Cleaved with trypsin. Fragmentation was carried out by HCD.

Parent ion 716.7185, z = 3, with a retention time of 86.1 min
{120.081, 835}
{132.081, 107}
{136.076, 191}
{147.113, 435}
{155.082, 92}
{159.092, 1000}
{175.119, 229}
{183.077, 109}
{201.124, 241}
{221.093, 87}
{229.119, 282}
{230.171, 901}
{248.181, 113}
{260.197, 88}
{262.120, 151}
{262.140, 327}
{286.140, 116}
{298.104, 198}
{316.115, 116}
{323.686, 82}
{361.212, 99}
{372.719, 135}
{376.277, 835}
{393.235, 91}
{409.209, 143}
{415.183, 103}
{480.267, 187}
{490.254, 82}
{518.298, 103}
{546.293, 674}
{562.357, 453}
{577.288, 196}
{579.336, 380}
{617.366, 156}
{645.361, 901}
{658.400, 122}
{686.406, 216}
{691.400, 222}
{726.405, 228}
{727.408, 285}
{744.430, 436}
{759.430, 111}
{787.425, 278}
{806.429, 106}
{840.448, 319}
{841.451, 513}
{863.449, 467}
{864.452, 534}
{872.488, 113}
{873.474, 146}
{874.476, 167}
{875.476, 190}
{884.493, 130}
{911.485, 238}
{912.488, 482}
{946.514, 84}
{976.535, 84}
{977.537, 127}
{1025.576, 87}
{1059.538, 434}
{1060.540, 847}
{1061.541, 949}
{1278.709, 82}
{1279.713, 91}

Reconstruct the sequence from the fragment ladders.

Since the precursor at m/z 716.7185 has charge 3+, its neutral mass is 2147.134 Da.

y ions in order from the C-terminus, measured from water plus a proton (19.018):
y1 376.277: +357.259 = K(+229.16)
y2 562.357: +186.080 = W
y3 691.400: +129.043 = E
y4 806.429: +115.029 = D
y5 863.449: +57.020 = G
y6 976.535: +113.086 = L/I
Subtract the last y ion from the whole peptide (MH+): 1171.61 = residues left unassigned

From a start of one proton (1.007), the b ions read from the N-terminal end:
b1 361.212: +360.205 = M with the terminal +229.16
b3 546.293: +185.081 = tentatively A + N, or G + Q, order unknown
b4 645.361: +99.068 = V
b5 744.430: +99.069 = V
b6 873.474: +129.044 = E
b? 1059.538: +186.064 = tentatively W, or A + D, or E + G, order unknown

Across the two ladders, b 1059.538 to the complement of y 976.535: 113.08 = L/I

These singly charged ions give only part of the sequence: (+229.16)-M<185.081>VVE<186.064>LLGDEWK(+229.16). Read L as L or I.

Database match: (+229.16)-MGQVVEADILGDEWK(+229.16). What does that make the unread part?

Gap 185.081 -> GQ (185.080)
Gap 186.064 -> AD (186.064)
The whole peptide comes to 2147.134 Da, against 2147.134 measured.

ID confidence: firm, 99%
Assignments:
159.092	imm. W
230.171	cleaved tag
286.140	internal-LGD
298.104	internal-EAD-H2O
316.115	internal-EAD
361.212	b_1
376.277	y_1
415.183	internal-VEAD
518.298	a_3
546.293	b_3
562.357	y_2
617.366	a_4
645.361	b_4
691.400	y_3
727.408	b_5-NH3
744.430	b_5
806.429	y_4
863.449	y_5
873.474	b_6
976.535	y_6
1059.538	b_8